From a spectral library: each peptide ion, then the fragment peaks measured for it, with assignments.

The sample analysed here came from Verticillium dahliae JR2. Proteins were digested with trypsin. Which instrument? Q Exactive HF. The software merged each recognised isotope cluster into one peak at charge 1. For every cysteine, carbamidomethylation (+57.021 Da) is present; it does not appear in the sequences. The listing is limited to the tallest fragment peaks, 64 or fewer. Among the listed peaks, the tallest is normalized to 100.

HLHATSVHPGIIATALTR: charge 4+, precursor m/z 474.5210
131.373 4
136.076 27
141.103 5
143.118 14 = int. GI-CO
144.077 5
145.096 22 = int. AT-CO
147.113 6
155.082 43 = int. PG
158.093 7 = y1-NH3+
170.060 4
171.112 4 = int. GI
173.092 12 = int. AT
175.119 51 = y1+
178.134 6
183.150 6
185.128 5 = int. IA
187.145 24 = int. LT-CO
199.180 5
201.124 7
215.139 5 = int. LT
223.156 45 = a2+
223.668 5
223.691 5
240.170 22
251.150 93 = b2+
259.141 22 = y2-NH3+
268.166 33 = int. PGI
276.166 51 = y2+
292.142 4 = int. HPG
339.204 4
341.192 5
342.203 5
350.184 5
353.255 5
370.199 32 = b3-H2O+
389.251 100 = y3+
450.737 4
459.248 4 = b4+
460.289 99 = y4+
478.238 5
496.250 5
517.309 5
550.276 4
561.334 84 = y5+
561.813 15
571.318 4
586.334 5
614.364 26 = y6-H2O+
629.316 5 = b6-H2O+
632.372 59 = y6+
647.327 4 = b6+
664.360 5
720.378 56
727.428 5
728.387 10 = b7-H2O+
745.457 14 = y7+
746.399 20 = b7+
819.444 25
855.464 5 = a8+
872.472 8
883.453 45 = b8+
900.463 6
1037.524 29 = b10+
1150.615 40 = b11+
How sure: 0.99

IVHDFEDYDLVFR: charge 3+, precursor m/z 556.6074
115.087 6
120.081 32 = imm(F)
129.102 18
130.086 6
136.076 52 = imm(Y)
143.081 6
143.118 5
145.097 4
147.113 9
155.081 5
158.092 4 = y1-NH3+
173.092 5
175.119 21 = y1+
183.113 7
185.165 6 = a2+
195.089 9
196.090 4
201.088 7
201.123 9
213.098 100
215.139 7
221.105 5
239.114 17
242.150 6
251.103 8
253.093 12
254.148 12
260.197 7
279.100 8
282.144 31
296.135 7
314.146 34
315.148 44
322.186 21 = y2+
325.187 13 = y5++
335.189 7
344.201 7
350.217 10 = b3+
353.182 7
373.282 6
418.226 7
421.256 38 = y3+
428.233 4
435.254 9
440.262 13
452.262 7
453.265 32
463.248 22
465.245 10 = b4+
480.254 5
481.260 33
520.279 5
534.340 31 = y4+
535.803 4
537.315 19
538.278 15
630.421 25
643.350 4
644.232 9
649.367 27 = y5+
759.460 21
830.492 5
856.384 13 = b7+
1134.468 6 = b9+
How sure: 0.99

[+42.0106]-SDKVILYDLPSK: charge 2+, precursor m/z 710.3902
101.072 2
120.081 21
129.102 95 = y1-H2O+
130.086 9 = y1-NH3+
136.076 13 = imm(Y)
143.118 2
147.113 22 = y1+
175.119 6
183.149 26 = int. LP-CO
185.093 8 = int. PS
185.166 3 = int. VI-CO
199.181 9 = int. IL-CO
203.102 2
211.144 19 = int. LP
213.158 2 = int. VI
215.138 3
216.134 6 = y2-H2O+
226.081 2
226.119 36
227.066 2 = b2-H2O+
227.175 6 = int. IL
234.145 18 = y2+
244.098 2
244.129 37 = int. DK
258.144 3
286.140 2
310.213 5
313.188 10 = y3-H2O+
319.172 6
326.244 2 = int. VIL
331.198 100 = y3+
337.150 3
339.163 2
343.200 2 = int. DKV
355.161 16 = b3-H2O+
373.172 17 = b3+
392.180 11 = int. LYD
433.208 2
436.214 2
444.286 33 = y4+
454.229 25 = b4-H2O+
472.241 44 = b4+
505.265 9 = int. ILYD
557.332 5 = a5+
559.309 7 = y5+
567.313 2 = b5-H2O+
585.326 16 = b5+
590.357 2
604.339 2
619.345 3
643.355 5
698.405 3 = b6+
722.373 14 = y6+
755.331 3
835.454 28 = y7+
839.392 2
862.425 2
863.424 2
884.369 7
948.541 38 = y8+
976.489 6 = b8+
983.442 7
1047.602 19 = y9+
1193.561 3
How sure: 0.99

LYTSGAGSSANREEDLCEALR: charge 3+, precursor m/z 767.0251
158.093 1 = y1-NH3+
161.092 7 = int. TS-CO
171.077 8 = int. TS-H2O
175.119 15 = y1+
189.087 2 = int. TS
192.102 2
216.098 2 = int. SGA
228.098 9 = int. TSG-H2O
237.123 5 = int. YT-CO
238.081 1
246.109 4 = int. TSG
247.107 2 = int. YT-H2O
249.160 100 = a2+
265.119 8 = int. YT
273.120 2 = int. SAN
277.155 43 = b2+
284.162 2
299.134 1
305.118 2
317.145 2 = int. TSGA
334.139 2
359.238 10 = y3+
360.193 4 = b3-H2O+
378.203 8 = b3+
447.226 1 = b4-H2O+
462.199 1
516.189 1
575.276 1 = b6-H2O+
648.313 2 = y5+
651.833 1
738.348 2 = y12++
761.397 40 = y6+
781.876 1
825.374 2 = y14++
853.897 10 = y15++
876.417 6 = y7+
890.422 1
919.406 1
946.388 1
1002.960 4 = y19-H2O++
1005.473 1 = y8+
1016.953 3
1017.442 4
1050.508 2
1074.443 5
1093.971 2
1094.489 2
1161.468 2
1262.517 7
1273.571 1 = y10-NH3+
1574.226 2
1664.652 1
1707.770 15
1777.809 8 = y16+
1834.830 30 = y17+
1921.866 38 = y18+
2022.912 77 = y19+
How sure: 0.99

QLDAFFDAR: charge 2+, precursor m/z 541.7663
83.061 4
84.045 9 = imm(Q-NH3)
84.081 3
86.097 24 = imm(L/I)
88.040 5 = imm(D)
101.071 8 = a1+
102.055 1
110.072 1
115.087 3
120.081 23 = imm(F)
129.066 6
129.102 4
136.076 2
141.066 5
143.081 3
158.092 5 = y1-NH3+
159.077 5 = int. DA-CO
169.097 3
169.134 4
175.119 17 = y1+
183.150 5
186.087 7
187.072 5 = int. DA
187.108 3
191.118 4 = int. AF-CO
196.145 36
197.128 38
211.144 3
214.155 28 = a2+
219.112 2 = int. AF
224.139 13 = b2-H2O+
225.123 19 = b2-NH3+
229.132 5 = y2-NH3+
242.151 5 = b2+
246.156 100 = y2+
267.148 3
272.125 2
275.170 1
288.134 2
288.203 10
312.153 2
334.139 3 = int. DAF
339.166 10 = b3-H2O+
340.149 27 = b3-NH3+
344.153 2 = y3-NH3+
361.183 10 = y3+
383.194 6
385.209 1
410.212 4
411.188 8 = b4-NH3+
450.245 3
491.228 1 = y4-NH3+
508.252 26 = y4+
529.278 1
557.270 3 = b5-H2O+
610.275 7
655.319 27 = y5+
723.357 5
726.357 21 = y6+
749.396 1
819.368 8 = b7-H2O+
841.384 34 = y7+
954.461 2 = y8+
1064.517 6
How sure: 0.99

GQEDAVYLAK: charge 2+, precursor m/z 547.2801
84.045 15 = imm(E-H2O)
84.081 14 = imm(K-NH3)
86.097 37 = imm(L/I)
101.071 4 = imm(Q)
102.055 4 = imm(E)
110.071 3
124.039 3
129.066 36
129.102 32 = y1-H2O+
130.086 14 = y1-NH3+
136.076 13 = imm(Y)
141.066 24
147.113 35 = y1+
152.034 26
155.081 4
157.133 54 = int. LA-CO
158.092 5 = a2+
158.965 4
159.076 5 = int. DA-CO
169.061 100 = b2-NH3+
173.092 3
185.129 21 = int. LA
186.087 100 = b2+
187.071 5 = int. DA
213.087 4
218.150 46 = y2+
241.081 13
244.167 18
245.075 4 = int. ED
246.156 3
249.160 5 = int. YL-CO
263.137 4 = int. VY
270.108 5
277.153 10 = int. YL
281.076 3
286.140 20 = int. DAV
298.102 14 = b3-NH3+
315.130 3 = b3+
316.113 12 = int. EDA
331.233 32 = y3+
334.176 12 = int. AVY
338.098 3
348.190 3 = int. YLA
356.108 9
369.177 4
397.170 11
413.133 3 = b4-NH3+
415.183 5 = int. EDAV
427.148 4
446.235 3
447.255 3
449.200 4 = int. DAVY
494.296 48 = y4+
554.637 3
562.283 3
578.239 6
583.290 5
593.364 15 = y5+
664.400 21 = y6+
779.423 20 = y7+
890.467 3 = y8-H2O+
908.482 20
909.464 12
1088.750 3
How sure: 0.99